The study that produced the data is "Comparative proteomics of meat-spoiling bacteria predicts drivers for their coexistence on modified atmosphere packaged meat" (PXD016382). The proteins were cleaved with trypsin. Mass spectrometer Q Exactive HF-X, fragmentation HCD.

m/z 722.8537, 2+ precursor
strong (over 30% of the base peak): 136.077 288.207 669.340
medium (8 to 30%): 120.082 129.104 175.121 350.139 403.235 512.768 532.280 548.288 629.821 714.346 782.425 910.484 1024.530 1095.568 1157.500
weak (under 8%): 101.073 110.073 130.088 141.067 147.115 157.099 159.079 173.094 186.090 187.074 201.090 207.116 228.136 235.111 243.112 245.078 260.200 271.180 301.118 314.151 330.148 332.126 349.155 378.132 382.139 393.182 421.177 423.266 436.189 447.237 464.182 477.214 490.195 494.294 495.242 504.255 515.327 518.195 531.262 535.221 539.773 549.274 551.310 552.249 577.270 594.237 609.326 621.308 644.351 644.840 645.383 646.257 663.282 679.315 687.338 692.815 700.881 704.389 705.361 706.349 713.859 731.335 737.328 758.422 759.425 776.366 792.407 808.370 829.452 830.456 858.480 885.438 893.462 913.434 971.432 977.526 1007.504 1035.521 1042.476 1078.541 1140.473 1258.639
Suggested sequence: ADYANQLHEDLR, probability 99%
Mods: none | Molecular formula: C61H93N19O22 | Calculated mass: 1443.6743 Da | Precursor error: +12.9 ppm | Matched intensity: 76% | Source protein: Small ribosomal subunit protein uS3 (rpsC, A0AB35G0I9) | Protein's organism: Leuconostoc gelidum | Precursor neutral mass: 1443.693 Da
Assignments:
288.207	y2
136.077	immonium Y
669.340	y5
350.139	b3
782.425	y6
1024.530	y8
629.821	y10++
1157.500	b10
532.280	y4
714.346	parent-NH3++
175.121	y1
910.484	y7
1095.568	y9
548.288	y9++
512.768	y8++
403.235	y3
421.177	b4
663.282	b6
535.221	b5
646.257	b6-NH3
687.338	y11++
464.182	int(DYAN)
243.112	int(NQ)
913.434	b8
621.308	y10-NH3++
1140.473	b10-NH3
187.074	b2
776.366	b7
1042.476	b9
1007.504	y8-NH3
893.462	y7-NH3
235.111	int(YA)
349.155	int(YAN)
382.139	int(HED)
393.182	a4
518.195	b5-NH3
539.773	y9-NH3++
110.073	immonium H
314.151	int(ANQ)
159.079	a2
271.180	y2-NH3
207.116	int(YA-CO)
477.214	int(YANQ)
504.255	y8-NH3++
186.090	int(AN)
447.237	y7-NH3++
101.073	immonium Q
1258.639	y10
245.078	int(ED)
885.438	a8
332.126	b3-H2O
1078.541	y9-NH3